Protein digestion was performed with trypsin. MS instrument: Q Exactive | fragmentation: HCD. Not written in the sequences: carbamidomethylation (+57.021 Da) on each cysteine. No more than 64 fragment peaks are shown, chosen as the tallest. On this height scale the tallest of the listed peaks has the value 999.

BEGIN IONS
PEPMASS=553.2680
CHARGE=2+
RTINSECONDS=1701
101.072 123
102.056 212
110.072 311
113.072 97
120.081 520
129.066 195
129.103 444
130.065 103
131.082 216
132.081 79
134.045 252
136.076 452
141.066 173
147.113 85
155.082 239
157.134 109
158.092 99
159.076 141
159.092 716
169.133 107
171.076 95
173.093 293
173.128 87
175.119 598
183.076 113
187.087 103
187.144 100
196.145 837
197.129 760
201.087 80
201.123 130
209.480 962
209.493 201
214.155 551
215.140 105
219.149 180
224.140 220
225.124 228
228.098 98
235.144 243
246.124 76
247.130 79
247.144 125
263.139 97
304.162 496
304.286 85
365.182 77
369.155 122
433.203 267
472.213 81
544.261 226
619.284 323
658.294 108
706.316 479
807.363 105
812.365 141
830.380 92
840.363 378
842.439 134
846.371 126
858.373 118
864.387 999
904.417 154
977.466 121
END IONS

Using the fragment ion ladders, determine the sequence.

The precursor is at m/z 553.2680, its charge is 2+, and its neutral mass is 1104.521 Da.

From a start of water plus a proton (19.018), the y ions read from the C-terminal end:
y1 175.119: +156.101 = R
y2 304.162: +129.043 = E
y3 433.203: +129.041 = E
y4 619.284: +186.081 = W
y5 706.316: +87.032 = S
y6 807.363: +101.047 = T
y7 864.387: +57.024 = G
y8 977.466: +113.079 = L/I
Step from the last y ion to MH+: 128.06 = Q

The match is QLGTSWEER (calculated mass 1104.520 Da). The masses do not tell L from I, so that choice is not read from the ladders.

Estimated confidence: 0.99
Annotation:
- a1, 101.072
- imm. E, 102.056
- y1-NH3, 158.092
- imm. W, 159.092
- y1, 175.119
- a2, 214.155
- b2-H2O, 224.140
- b2-NH3, 225.124
- y2, 304.162
- y3, 433.203
- prec-H2O^2+, 544.261
- y4, 619.284
- y5, 706.316
- y6, 807.363
- y7-H2O, 846.371
- y7, 864.387
- y8, 977.466